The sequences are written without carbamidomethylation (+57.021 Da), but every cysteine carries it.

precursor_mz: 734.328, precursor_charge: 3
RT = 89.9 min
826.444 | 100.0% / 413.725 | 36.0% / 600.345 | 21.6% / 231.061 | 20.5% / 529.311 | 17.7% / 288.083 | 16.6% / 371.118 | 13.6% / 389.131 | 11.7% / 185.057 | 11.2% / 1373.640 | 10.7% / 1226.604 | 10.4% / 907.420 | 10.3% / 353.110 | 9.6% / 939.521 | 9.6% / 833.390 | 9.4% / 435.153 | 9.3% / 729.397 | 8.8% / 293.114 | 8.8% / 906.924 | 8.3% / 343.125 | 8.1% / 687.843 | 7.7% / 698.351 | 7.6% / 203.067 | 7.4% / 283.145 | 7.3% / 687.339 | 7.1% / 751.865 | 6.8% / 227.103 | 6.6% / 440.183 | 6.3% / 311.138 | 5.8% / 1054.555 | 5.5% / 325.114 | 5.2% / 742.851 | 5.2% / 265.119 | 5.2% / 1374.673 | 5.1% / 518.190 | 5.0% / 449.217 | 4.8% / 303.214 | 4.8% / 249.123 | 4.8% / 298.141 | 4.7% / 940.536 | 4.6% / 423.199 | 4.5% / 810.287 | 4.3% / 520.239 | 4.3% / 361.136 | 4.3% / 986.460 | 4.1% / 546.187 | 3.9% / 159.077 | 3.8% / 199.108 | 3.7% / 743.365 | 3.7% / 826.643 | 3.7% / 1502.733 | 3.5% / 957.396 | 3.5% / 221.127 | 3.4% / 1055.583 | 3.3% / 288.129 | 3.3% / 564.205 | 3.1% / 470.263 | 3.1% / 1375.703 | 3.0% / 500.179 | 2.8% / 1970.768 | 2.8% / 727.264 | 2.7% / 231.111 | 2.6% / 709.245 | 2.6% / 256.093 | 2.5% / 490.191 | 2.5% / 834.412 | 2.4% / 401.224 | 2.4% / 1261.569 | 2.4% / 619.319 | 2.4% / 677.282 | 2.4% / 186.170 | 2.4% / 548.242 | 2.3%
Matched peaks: 303.21 y2 +RK | 529.31 y4 +PE | 600.35 y5 +A | 729.40 y6 +E | 826.44 y7 +P | 413.73 y7²⁺ | 939.52 y8 +I | 470.26 y8²⁺ | 1054.56 y9 +D | 1226.60 y11 +GD | 687.34 y12²⁺ +F | 751.87 y13²⁺ +E | 833.39 y14²⁺ +Y | 906.92 y15²⁺ +F | 231.06 b2 +DD | 288.08 b3 +G | 389.13 b4 +T | 742.85 y13-H2O²⁺ | 371.12 b4-H2O | 518.19 b5-H2O | 810.29 b7-H2O | 203.07 a2 | 361.14 a4 | 159.08 internal GT | 199.11 internal PE-CO | 221.13 internal TF-CO | 227.10 internal PE | 231.11 internal TF-H2O | 249.12 internal TF | 265.12 internal YE-CO | 283.15 internal FY-CO | 293.11 internal YE | 298.14 internal PEA | 311.14 internal FY | 435.15 internal FGDD | 440.18 internal FYE | 687.84 y12²⁺ iso1 | 907.42 y15²⁺ iso1
Best match: DDGTFYEFGDDIPEAPERK
Confidence: very high, 99%
Modifications: none
Chemical formula: C97H137N23O36
Monoisotopic mass: 2199.9597 Da
Bond coverage: 14 of 18
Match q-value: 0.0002
Protein's organism: Ramazzottius varieornatus
Measured neutral mass: 2199.962 Da
Order taken from the database: G9-D10, P16-E17, R18-K19

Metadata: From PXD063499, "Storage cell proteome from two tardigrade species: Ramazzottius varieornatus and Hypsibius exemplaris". The study's record names Ramazzottius varieornatus and Hypsibius exemplaris. Two tardigrade species with different desiccation tolerance were compared by proteomics of their isolated storage cells, aiming to identify protein differences that could explain the tolerance disparity. Storage cells were isolated from starved adult animals of each species. Recorded for this sample: material: storage cells; treatment: starved 48 h. Enzymatic digestion was performed using trypsin. The mass spectrometer used was Orbitrap Exploris 480, with HCD as the fragmentation method.